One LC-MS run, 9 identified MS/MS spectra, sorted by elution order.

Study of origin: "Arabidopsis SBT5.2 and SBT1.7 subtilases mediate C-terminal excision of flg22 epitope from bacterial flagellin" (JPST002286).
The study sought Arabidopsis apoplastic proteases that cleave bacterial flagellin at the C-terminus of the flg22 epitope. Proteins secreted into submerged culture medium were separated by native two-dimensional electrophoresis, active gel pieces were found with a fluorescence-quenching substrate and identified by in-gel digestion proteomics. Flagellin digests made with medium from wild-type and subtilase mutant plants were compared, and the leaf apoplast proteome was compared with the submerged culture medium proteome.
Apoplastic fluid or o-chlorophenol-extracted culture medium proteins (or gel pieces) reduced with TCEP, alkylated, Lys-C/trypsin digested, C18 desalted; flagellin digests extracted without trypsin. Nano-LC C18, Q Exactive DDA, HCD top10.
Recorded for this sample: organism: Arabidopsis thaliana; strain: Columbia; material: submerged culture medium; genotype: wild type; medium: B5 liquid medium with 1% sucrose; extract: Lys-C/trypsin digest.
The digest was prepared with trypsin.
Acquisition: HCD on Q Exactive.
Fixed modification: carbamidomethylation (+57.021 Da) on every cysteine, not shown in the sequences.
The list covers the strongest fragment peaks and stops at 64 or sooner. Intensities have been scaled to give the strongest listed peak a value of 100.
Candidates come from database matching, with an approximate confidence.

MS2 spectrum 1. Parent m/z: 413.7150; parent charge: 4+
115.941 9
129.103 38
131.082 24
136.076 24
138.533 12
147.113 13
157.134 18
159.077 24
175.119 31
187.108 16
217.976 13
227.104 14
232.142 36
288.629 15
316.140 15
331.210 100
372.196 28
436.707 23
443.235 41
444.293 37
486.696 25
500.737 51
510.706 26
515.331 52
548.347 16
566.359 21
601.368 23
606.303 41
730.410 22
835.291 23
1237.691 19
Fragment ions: y1 175.119, y2 232.142, y3 331.210, y4 444.293, y5 515.331, b3 372.196, b4 443.235, b5 606.303, b7++ 436.707, b9++ 500.737, imm Y 136.076
Possible sequences:
* RNTAYHEAGHAIVGR: high
Chemical formula: C70H110N26O21 | Monoisotopic mass: 1650.8339 Da | Matched intensity: 55%

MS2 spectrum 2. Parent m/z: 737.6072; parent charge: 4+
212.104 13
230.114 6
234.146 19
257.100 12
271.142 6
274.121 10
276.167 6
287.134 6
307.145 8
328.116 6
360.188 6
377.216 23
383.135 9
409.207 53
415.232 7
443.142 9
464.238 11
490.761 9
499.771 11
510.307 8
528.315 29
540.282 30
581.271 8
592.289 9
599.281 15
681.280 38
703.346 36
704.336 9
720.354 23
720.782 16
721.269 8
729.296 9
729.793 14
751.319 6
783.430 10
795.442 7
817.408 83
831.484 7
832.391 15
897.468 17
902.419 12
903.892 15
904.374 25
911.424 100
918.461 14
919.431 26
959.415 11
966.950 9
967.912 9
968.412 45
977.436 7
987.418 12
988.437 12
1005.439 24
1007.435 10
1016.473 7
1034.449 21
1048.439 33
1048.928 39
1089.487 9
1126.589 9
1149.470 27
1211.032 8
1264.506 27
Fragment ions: y2 234.146, y4 464.238, y5 592.289, y7 720.354, y8 817.408, y8++ 409.207, y9 918.461, y17++ 911.424, b3 287.134, b4 415.232, b5 528.315, b8 783.430, b10++ 499.771, b11 1126.589, y17-H2O++ 902.419, b5-H2O 510.307, b10-H2O++ 490.761, PGTNTQ internal 599.281
Possible sequences:
* NATKLPGTNTQPMDRTSSETPGAQTESK: fairly high
Chemical formula: C119H199N37O48S | Monoisotopic mass: 2946.3989 Da | Matched intensity: 38%
Likely also present: NPDDDSEYYTTR/2 at m/z 738.30, with b2 212.104, y2 276.167, y3 377.216, y4 540.282, y5 703.346, y6 832.391, y8 1034.449, y9 1149.470, y10 1264.506

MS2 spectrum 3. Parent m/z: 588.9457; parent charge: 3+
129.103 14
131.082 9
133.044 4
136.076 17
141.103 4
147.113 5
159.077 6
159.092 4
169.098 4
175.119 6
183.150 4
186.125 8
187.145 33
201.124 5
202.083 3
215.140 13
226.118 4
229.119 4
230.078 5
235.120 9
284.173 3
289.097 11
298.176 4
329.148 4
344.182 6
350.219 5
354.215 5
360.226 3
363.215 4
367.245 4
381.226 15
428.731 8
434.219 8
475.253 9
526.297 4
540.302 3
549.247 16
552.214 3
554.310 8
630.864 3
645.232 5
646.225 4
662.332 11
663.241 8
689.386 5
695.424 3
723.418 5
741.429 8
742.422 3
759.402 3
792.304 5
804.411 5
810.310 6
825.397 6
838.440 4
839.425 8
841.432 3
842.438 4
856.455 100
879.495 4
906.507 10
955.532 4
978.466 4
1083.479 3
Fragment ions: y6 759.402, y7 856.455, y7++ 428.731, y8 955.532, b2 159.077, b6 663.241, b7 810.310, y7-H2O 838.440, y7-NH3 839.425, b6-H2O 645.232, b7-H2O 792.304, a2 131.082, PLR internal 367.245, PLRLNE internal 723.418, imm C(cam) 133.044
Possible sequences:
* SASECQFVPLRLNED: fairly high
Chemical formula: C74H117N21O27S | Monoisotopic mass: 1763.8148 Da | Matched intensity: 35%

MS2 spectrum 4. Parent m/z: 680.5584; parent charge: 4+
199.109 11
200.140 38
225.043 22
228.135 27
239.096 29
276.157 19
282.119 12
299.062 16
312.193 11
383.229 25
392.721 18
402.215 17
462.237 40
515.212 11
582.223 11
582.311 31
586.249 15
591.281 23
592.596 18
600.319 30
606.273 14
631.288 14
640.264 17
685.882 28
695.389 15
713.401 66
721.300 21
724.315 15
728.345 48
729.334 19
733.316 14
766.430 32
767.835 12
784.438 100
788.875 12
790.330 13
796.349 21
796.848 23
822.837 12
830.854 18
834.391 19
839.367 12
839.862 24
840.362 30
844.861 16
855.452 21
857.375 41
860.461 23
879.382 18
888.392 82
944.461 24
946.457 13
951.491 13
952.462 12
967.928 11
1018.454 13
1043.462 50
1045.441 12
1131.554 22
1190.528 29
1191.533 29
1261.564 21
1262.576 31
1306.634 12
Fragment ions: y2 276.157, y3 462.237, y4 591.281, y5 728.345, y6 857.375, y7 1043.462, y8 1190.528, y9 1261.564, y9++ 631.288, y11++ 724.315, y12++ 767.835, y13++ 796.349, y14++ 839.862, y15++ 888.392, y15+++ 592.596, b3 402.215, b5 600.319, b6 713.401, b7 784.438, b7++ 392.721, b8 944.461, y6-H2O 839.367, y6-NH3 840.362, y14-H2O++ 830.854, y15-H2O++ 879.382, b2-NH3 199.109, b5-H2O 582.311, b6-H2O 695.389, b7-H2O 766.430, PTL internal 312.193, PTLA internal 383.229, PSGSGE internal 515.212, y13++ 13C 796.848, y8 13C 1191.533, y9 13C 1262.576
Possible sequences:
* KSWPTLACPSGSGEAFWEHEWEK: high
Chemical formula: C124H171N31O37S | Monoisotopic mass: 2718.2173 Da | Matched intensity: 67%

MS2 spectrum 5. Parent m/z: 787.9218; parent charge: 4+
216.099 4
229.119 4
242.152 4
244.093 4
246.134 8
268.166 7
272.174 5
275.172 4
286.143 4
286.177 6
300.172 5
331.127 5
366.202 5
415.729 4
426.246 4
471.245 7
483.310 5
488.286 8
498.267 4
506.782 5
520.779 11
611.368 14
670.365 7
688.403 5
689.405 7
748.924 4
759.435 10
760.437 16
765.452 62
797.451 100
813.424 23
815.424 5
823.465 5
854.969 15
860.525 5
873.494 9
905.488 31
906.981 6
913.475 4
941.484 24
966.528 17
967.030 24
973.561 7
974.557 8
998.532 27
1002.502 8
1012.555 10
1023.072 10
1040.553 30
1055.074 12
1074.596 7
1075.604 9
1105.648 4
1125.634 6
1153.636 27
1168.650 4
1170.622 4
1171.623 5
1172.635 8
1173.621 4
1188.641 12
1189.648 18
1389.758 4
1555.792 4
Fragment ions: y2 272.174, y6++ 366.202, y10 1168.650, y13++ 748.924, y14++ 797.451, y15++ 854.969, y16++ 905.488, y17++ 998.532, y18++ 1055.074, b5 483.310, b5++ 242.152, b6 611.368, b8 813.424, b9 941.484, b9++ 471.245, b10 1040.553, b10++ 520.779, b11 1153.636, b12++ 670.365, b14 1555.792, y4-CH4SO 426.246, y14-CH4SO++ 765.452, y16-CH4SO++ 873.494, y17-CH4SO++ 966.528, y18-CH4SO++ 1023.072, a10 1012.555, QS internal 216.099, DQ internal 244.093, LW internal 300.172, QSD internal 331.127, y17-CH4SO++ 13C 967.030
Possible sequences:
* GRGVLQSDQVLWTDPATRPIVQQLM(+15.99)APR: fairly high
Chemical formula: C137H226N42O41S | Monoisotopic mass: 3147.6611 Da | Matched intensity: 70%

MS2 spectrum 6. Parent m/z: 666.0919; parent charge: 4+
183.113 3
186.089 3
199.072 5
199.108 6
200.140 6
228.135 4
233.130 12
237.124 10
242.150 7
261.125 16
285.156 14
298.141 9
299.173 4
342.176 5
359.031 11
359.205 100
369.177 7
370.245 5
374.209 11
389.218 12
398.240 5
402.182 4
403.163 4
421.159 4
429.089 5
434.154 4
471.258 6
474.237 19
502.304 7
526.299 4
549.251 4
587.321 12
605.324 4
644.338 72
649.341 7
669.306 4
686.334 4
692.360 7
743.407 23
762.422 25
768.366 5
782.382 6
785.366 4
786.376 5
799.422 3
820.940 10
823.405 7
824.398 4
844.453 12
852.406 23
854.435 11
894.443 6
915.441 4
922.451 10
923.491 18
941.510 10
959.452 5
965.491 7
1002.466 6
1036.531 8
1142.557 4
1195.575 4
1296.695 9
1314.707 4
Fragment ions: y3 359.205, y4 474.237, y5 587.321, y6 644.338, y7 743.407, y8 844.453, y9 941.510, y9++ 471.258, y12 1314.707, b3 285.156, b4 398.240, b5 526.299, b6 686.334, b7 799.422, b8 959.452, y3-NH3 342.176, y9-H2O 923.491, y12-H2O 1296.695, y12-NH3++ 649.341, b6-NH3 669.306, b7-NH3 782.382, a4 370.245, AN internal 186.089, PT internal 199.108, NL-CO internal 200.140, NL internal 228.135, PY-CO internal 233.130, LQ internal 242.150, PY internal 261.125, ANL internal 299.173, PYL internal 374.209, PYK internal 389.218, LQC internal 402.182, CPY internal 421.159, CLC internal 434.154, KPYL internal 502.304, CPYK internal 549.251, PYKPYL internal 762.422
Possible sequences:
* VANLQCLCPYKPYLPTVGIDPSR: high
Chemical formula: C119H189N31O34S2 | Monoisotopic mass: 2660.3455 Da | Matched intensity: 72%

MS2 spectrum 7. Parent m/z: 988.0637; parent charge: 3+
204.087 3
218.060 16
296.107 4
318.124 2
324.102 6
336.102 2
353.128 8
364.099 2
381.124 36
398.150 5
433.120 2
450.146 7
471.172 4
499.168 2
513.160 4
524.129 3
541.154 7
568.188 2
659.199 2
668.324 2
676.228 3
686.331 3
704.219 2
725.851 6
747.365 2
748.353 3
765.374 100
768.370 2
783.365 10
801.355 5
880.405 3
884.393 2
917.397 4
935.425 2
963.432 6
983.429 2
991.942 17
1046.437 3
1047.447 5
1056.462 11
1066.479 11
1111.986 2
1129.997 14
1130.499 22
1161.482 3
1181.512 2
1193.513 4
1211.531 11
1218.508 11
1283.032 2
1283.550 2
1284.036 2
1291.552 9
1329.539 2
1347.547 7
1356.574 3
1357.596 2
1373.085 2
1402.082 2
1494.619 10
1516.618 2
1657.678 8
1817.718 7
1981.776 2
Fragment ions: y5 668.324, y6 765.374, y7 880.405, y8 1066.479, y9 1181.512, y11++ 725.851, y12++ 783.365, y14++ 884.393, y16++ 963.432, y17++ 991.942, y18++ 1056.462, y19++ 1129.997, y20++ 1211.531, y21++ 1291.552, y22++ 1373.085, b2 218.060, b3 381.124, b4 541.154, b5 704.219, y2-NH3 318.124, y6-H2O 747.365, y6-NH3 748.353, y17-NH3++ 983.429, y18-H2O++ 1047.447, y21-NH3++ 1283.032, a3 353.128, a4 513.160, a5 676.228, YC-CO internal 296.107, YC internal 324.102, CYF internal 471.172, y19++ 13C 1130.499
Possible sequences:
* CGYCYFEGGTSDDRLDWDPSFVCR: high
Chemical formula: C127H176N34O43S3 | Monoisotopic mass: 2961.1793 Da | Matched intensity: 75%

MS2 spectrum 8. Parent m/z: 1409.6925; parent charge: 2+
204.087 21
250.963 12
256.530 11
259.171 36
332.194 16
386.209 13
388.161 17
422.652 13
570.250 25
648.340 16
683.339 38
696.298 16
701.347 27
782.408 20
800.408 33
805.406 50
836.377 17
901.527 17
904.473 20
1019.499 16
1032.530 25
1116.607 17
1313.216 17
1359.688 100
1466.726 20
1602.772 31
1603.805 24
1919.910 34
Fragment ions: y3 332.194, y8 805.406, y9 904.473, y11 1032.530, y14 1359.688, y16 1602.772, y19 1919.910, b8 701.347, b9 800.408, b7-H2O 570.250, b8-H2O 683.339, b9-H2O 782.408
Possible sequences:
* SGGGSLEIVVSETGWPTEGAVGTSVENAK: fairly high
Chemical formula: C120H192N32O46 | Monoisotopic mass: 2817.3668 Da | Matched intensity: 60%

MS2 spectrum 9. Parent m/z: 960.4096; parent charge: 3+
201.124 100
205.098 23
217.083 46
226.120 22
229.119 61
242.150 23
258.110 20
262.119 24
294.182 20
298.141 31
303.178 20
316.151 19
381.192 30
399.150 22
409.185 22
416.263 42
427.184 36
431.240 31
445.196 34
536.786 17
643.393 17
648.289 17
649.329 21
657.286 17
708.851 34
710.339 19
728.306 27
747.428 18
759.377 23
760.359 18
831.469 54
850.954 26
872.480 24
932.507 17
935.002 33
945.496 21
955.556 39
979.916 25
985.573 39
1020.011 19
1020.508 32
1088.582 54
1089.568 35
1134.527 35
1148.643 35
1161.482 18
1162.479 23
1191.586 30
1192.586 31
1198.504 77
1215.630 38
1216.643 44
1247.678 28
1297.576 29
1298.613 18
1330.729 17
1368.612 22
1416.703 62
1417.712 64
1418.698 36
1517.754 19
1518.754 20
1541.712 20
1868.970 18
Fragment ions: y10 1198.504, y11 1297.576, y12 1368.612, y20++ 1161.482, b2 229.119, b3 316.151, b4 445.196, y3-NH3 381.192, y17-NH3++ 979.916, b3-H2O 298.141, b4-H2O 427.184, a2 201.124, TCH internal 399.150
Possible sequences:
* DLSELDCAQCFATAVGSFM(+15.99)TTCHNK: fairly high
Chemical formula: C118H183N33O43S4 | Monoisotopic mass: 2878.2030 Da | Matched intensity: 26%